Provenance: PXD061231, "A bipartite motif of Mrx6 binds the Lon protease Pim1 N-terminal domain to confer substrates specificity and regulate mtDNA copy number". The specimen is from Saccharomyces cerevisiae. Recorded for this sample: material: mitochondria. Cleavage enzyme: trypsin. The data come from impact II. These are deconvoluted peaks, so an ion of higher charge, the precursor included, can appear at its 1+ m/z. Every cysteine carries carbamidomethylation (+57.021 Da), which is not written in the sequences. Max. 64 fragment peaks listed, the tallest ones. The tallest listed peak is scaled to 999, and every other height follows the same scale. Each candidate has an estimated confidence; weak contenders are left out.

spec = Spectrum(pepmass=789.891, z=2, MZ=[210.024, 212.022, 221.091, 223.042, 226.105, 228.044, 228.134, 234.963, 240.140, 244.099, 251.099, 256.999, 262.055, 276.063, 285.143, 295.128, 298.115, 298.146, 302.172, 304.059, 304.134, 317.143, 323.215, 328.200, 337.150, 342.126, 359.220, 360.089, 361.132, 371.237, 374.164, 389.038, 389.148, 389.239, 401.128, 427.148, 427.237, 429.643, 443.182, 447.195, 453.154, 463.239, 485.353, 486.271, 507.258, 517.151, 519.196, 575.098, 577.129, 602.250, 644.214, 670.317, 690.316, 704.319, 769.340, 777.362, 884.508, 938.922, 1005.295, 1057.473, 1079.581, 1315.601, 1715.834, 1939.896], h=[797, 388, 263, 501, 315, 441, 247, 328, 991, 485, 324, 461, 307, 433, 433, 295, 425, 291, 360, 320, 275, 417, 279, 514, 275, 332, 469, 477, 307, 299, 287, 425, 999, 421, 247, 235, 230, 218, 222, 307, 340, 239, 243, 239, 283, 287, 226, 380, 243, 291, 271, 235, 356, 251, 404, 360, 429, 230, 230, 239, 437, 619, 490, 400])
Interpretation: IDCLEGM[+15.9949]LELEKL (confidence 60%) or another sequence or form (confidence 40%)
Observed mass: 1577.767 Da
Peaks accounted for:
389.148: b3
884.508: y8-CH4SO
389.239: y3